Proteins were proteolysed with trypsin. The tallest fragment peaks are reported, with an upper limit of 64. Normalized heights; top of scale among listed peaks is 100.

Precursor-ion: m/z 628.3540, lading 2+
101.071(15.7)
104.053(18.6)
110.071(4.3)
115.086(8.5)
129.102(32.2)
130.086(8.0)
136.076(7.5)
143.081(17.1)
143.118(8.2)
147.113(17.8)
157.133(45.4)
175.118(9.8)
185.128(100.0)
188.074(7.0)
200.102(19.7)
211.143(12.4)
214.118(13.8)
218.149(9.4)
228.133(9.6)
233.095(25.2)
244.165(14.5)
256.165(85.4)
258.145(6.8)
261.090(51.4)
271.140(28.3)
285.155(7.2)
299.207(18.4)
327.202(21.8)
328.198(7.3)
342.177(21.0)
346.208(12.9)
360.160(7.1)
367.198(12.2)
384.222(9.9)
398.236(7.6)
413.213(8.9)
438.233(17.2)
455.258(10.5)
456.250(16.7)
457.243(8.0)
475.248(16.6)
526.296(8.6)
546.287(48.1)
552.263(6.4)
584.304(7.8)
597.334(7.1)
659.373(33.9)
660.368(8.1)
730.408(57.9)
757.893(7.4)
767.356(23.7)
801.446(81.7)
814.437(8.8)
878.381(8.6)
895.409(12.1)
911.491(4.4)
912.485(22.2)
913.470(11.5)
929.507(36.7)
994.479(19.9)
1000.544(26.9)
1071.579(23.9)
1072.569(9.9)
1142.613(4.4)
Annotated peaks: 147.113 [y1], 218.149 [y2], 346.208 [y3], 475.248 [y4], 546.287 [y5], 659.373 [y6], 730.408 [y7], 801.446 [y8], 929.507 [y9], 1000.544 [y10], 1071.579 [y11], 1142.613 [y12], 185.128 [b2], 256.165 [b3], 327.202 [b4], 455.258 [b5], 526.296 [b6], 597.334 [b7], 129.102 [y1-H2O], 130.086 [y1-NH3], 328.198 [y3-H2O], 457.243 [y4-H2O], 911.491 [y9-H2O], 912.485 [y9-NH3], 456.250 [y9-H2O^2], 438.233 [b5-NH3], 157.133 [a2], 299.207 [a4], 115.086 [int(AA-CO)], 143.081 [int(AA)], 200.102 [int(AQ)], 214.118 [int(AAA)], 271.140 [int(AAQ)], 342.177 [int(AAAQ)], 384.222 [int(QAAI)], 101.071 [immonium Q]
Interpretation: LAAAQAAIAEQAK, 0.99
Mods: none; Molecular formula: C54H94N16O18; Backbone bonds with an ion: 12 of 12; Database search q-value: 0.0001; Measured neutral mass: 1254.693 Da